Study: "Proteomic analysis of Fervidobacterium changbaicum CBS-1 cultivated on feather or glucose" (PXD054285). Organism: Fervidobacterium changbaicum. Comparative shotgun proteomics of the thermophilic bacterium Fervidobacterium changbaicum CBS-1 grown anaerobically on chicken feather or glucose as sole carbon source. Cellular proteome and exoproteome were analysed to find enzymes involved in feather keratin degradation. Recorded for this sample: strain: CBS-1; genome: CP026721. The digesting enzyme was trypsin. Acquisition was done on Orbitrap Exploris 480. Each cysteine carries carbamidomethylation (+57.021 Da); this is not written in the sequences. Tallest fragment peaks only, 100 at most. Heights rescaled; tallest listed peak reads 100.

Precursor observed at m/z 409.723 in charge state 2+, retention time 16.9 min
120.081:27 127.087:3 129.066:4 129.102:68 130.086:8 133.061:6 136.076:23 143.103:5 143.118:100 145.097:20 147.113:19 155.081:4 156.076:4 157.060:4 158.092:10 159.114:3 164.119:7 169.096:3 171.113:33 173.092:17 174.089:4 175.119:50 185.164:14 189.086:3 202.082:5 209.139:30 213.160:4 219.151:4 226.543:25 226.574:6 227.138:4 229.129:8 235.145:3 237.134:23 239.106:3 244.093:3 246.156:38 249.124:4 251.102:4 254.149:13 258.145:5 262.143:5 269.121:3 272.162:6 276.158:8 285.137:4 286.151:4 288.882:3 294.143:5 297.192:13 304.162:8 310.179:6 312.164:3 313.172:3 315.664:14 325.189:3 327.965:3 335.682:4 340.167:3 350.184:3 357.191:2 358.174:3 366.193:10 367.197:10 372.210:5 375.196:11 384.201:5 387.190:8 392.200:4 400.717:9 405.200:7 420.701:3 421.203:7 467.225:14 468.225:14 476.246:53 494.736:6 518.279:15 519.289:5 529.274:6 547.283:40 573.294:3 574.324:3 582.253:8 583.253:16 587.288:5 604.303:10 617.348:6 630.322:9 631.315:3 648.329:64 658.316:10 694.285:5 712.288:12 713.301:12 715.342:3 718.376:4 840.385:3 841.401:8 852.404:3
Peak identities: 175.119: y1, 246.156: y2, 375.196: y3, 476.246: y4, 547.283: y5, 648.329: y6, 171.113: b2, 272.162: b3, 158.092: y1-NH3, 229.129: y2-NH3, 357.191: y3-H2O, 358.174: y3-NH3, 529.274: y5-H2O, 630.322: y6-H2O, 315.664: y6-H2O++, 372.210: y7-H2O++, 254.149: b3-H2O, 325.189: b4-H2O, 143.118: a2, 400.717: prec-H2O++, 145.097: internal TA-CO, 155.081: internal TA-H2O, 173.092: internal TA
Peptide matches: {"GLTATEAR": "99%"}
Mods: none
Bond coverage: 6 of 7
Taxon: Fervidobacterium changbaicum
Precursor neutral mass: 817.431 Da
Residues the ladder does not order: G1-L2